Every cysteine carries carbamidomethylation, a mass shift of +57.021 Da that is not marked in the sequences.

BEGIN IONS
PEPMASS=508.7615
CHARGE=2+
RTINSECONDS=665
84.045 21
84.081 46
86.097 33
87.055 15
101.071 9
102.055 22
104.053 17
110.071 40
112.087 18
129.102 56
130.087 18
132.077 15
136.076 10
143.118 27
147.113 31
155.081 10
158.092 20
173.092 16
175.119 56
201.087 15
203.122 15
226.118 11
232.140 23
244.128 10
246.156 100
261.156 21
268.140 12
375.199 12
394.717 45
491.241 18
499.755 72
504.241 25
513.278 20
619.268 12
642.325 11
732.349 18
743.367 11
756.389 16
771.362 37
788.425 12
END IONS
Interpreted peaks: y1 175.119; y2 246.156; y3 375.199; y4 504.241; y5 619.268; y6 732.349; b4 513.278; b5 642.325; b6 771.362; y1-NH3 158.092; b2-NH3 268.140; a1 101.071; a6 743.367; precursor-H2O 2+ 499.755; int(EA-CO) 173.092; int(EA) 201.087; Imm-E-H2O 84.045; Imm-L/I 86.097; Imm-E 102.055; Imm-R-NH3 112.087
Peptide: QRLDEEAR
ID confidence: 99%
Chemical formula: C40H69N15O16
Monoisotopic mass: 1015.5047 Da
Precursor mass error: +3.7 ppm
Explained intensity: 54%
Cleavages seen: 6 of 7
Protein: Neurofilament heavy polypeptide (Nefh, P19246)
Residues: 181-188
Species: Mus musculus
Observed mass: 1015.508 Da
Residues the ladder does not order: Q1-R2

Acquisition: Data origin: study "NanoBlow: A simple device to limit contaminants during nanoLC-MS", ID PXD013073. Taxon: Mus musculus. Conditions of this sample: material: brain tryptic digest; dose: 500 ng peptide injected. Digest: trypsin. Acquisition details: instrument Q Exactive, fragmentation HCD.